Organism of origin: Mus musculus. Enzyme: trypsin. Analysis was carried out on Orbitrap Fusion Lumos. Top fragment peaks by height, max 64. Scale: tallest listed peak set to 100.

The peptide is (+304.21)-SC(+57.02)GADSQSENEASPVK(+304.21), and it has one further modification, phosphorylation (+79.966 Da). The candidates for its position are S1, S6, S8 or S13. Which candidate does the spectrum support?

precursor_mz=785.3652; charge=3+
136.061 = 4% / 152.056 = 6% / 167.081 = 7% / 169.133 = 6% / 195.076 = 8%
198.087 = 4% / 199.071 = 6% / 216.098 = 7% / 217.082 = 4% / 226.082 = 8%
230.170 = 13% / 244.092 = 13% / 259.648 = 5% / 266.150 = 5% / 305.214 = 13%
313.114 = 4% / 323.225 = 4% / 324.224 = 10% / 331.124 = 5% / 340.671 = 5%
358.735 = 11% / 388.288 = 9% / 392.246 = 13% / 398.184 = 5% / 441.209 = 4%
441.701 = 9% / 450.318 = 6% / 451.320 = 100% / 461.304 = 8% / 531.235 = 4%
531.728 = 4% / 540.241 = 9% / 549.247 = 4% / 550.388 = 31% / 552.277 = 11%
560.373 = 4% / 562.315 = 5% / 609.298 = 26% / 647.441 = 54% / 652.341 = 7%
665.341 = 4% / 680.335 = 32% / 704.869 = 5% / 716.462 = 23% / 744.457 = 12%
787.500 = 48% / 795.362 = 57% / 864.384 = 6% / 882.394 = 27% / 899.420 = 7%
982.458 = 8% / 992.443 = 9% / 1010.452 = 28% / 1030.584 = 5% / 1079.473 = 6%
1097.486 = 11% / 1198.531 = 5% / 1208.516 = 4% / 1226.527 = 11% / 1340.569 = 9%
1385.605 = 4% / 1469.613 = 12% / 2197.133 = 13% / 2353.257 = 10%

With the modification at S13, the peptide reads (+304.21)-SC(+57.02)GADSQSENEAS(+79.97)PVK(+304.21). Putting the modification on S13 matches b8 at 1097.486, b9 at 1226.527 and b11 at 1469.613; putting it on S8 does not. Putting the modification on S13 matches b6 at 882.394, b7 at 1010.452 and b11 at 1469.613; putting it on S6 does not. The signal assigned to b4 at 680.335, b5 at 795.362 and b7 at 1010.452 is compatible with S13 and not with S1.

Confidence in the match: 99%
Fragment assignments:
198.087: int. SQ-H2O
199.071: int. SE-H2O
216.098: int. SQ
217.082: int. SE
226.082: int. EN-H2O
244.092: int. EN
305.214: cleaved tag
313.114: int. DSQ-H2O
324.224: y3++
331.124: int. DSQ
358.735: y4-H3PO4++
392.246: b1
451.320: y1
550.388: y2
552.277: b2
609.298: b3
647.441: y3
652.341: a4
680.335: b4
716.462: y4-H3PO4
787.500: y5-H3PO4
795.362: b5
864.384: b6-H2O
882.394: b6
982.458: a7
992.443: b7-H2O
1010.452: b7
1030.584: y7-H3PO4
1079.473: b8-H2O
1097.486: b8
1198.531: a9
1208.516: b9-H2O
1226.527: b9
1340.569: b10
1469.613: b11